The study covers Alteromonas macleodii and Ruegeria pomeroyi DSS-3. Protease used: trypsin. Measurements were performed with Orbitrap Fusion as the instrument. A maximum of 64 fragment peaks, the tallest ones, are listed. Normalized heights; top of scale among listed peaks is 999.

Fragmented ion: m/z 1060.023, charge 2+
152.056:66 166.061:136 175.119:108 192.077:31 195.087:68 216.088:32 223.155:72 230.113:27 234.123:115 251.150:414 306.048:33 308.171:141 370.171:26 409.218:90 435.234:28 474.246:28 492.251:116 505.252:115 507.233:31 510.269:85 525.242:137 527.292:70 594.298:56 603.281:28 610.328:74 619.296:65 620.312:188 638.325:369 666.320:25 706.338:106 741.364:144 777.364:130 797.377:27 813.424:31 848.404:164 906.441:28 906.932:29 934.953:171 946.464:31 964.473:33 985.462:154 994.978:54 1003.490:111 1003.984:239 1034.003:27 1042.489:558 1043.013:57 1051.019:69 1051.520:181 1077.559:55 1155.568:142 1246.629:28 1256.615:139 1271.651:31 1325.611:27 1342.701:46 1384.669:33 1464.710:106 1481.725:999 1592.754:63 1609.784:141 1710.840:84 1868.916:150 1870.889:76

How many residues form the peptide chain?
20 residues in total.

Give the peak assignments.
175.119 -> y1, 505.252 -> y4, 619.296 -> y5, 706.338 -> y6, 777.364 -> y7, 848.404 -> y8, 985.462 -> y9, 1042.489 -> y10, 1155.568 -> y11, 1256.615 -> y12, 1384.669 -> y13, 1481.725 -> y14, 741.364 -> y14^2+, 1609.784 -> y15, 1710.840 -> y16, 906.441 -> y17^2+, 1868.916 -> y18, 934.953 -> y18^2+, 1003.490 -> y19^2+, 251.150 -> b2, 308.171 -> b3, 409.218 -> b4, 510.269 -> b5, 638.325 -> b6, 964.473 -> b9, 1077.559 -> b10, 1271.651 -> b12, 1342.701 -> b13, 1464.710 -> y14-NH3, 1592.754 -> y15-NH3, 994.978 -> y19-NH3^2+, 492.251 -> b5-H2O, 620.312 -> b6-H2O, 946.464 -> b9-H2O, 223.155 -> a2, 610.328 -> a6, 1051.019 -> p-H2O^2+, 1051.520 -> p-NH3^2+, 195.087 -> internal HG, 230.113 -> internal TQ, 1003.984 -> y19^2+ isotope

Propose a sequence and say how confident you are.
IHGTTQPQTIGHAASNGC[Carbamidomethyl]IR
Estimated confidence: very high, 99%
Also possible: -

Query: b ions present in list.
b2, b3, b4, b5, b6, b9, b10, b12 and b13.